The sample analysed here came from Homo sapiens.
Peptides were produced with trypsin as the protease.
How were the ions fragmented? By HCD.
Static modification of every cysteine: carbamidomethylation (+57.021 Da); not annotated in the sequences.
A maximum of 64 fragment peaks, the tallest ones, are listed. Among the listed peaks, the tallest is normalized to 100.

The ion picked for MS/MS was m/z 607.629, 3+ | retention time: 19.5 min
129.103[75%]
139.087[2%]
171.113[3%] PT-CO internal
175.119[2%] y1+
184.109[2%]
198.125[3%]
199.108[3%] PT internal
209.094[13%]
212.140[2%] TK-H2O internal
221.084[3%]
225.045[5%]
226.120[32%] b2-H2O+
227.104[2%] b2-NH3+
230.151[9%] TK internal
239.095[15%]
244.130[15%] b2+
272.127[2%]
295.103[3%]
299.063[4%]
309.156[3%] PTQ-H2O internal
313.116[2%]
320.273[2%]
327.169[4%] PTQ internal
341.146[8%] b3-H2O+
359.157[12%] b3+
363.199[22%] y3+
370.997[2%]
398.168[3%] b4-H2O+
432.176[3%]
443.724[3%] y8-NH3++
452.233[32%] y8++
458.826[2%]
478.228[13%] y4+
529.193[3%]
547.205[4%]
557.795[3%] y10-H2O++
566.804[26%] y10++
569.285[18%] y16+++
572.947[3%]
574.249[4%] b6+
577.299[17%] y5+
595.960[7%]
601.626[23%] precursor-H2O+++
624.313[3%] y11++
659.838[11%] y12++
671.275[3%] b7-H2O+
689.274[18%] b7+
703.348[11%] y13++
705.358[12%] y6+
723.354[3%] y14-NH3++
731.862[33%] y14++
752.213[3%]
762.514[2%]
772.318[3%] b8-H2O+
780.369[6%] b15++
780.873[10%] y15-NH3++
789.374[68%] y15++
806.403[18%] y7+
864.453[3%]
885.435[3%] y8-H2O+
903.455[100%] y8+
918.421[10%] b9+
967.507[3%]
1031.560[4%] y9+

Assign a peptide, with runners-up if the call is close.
{"DKDGSADTKPTQVDTSR": "almost certain"}